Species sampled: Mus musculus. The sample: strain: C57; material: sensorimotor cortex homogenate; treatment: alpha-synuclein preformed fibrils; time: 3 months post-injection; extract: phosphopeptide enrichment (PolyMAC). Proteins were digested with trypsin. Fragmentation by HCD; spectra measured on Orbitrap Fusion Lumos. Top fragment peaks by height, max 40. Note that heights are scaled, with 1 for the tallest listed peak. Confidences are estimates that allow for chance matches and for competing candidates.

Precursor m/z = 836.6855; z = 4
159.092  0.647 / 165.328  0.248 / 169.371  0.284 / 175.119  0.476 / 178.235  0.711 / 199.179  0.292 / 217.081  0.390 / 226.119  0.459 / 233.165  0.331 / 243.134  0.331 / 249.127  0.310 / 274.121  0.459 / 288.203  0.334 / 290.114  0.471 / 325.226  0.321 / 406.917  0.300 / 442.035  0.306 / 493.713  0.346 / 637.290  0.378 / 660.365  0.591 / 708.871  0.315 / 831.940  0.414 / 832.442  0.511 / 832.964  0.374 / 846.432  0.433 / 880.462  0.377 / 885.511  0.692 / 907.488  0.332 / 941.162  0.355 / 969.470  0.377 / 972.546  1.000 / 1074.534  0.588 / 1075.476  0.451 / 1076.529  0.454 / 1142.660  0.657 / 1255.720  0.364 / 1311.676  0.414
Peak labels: 660.365: y6; 885.511: y8 +PK; 972.546: y9 +S; 1142.660: y11 +AV; 1255.720: y12 +I; 1075.476: b10; 832.964: y16-H2O^2+; 493.713: b9-H2O^2+; 832.442: parent-NH3^4+; 159.092: immonium W
Peptide candidates:
1) GSNM(ox)FNHLSAVSESIAALGWIAVSPKPGPYVK - toss-up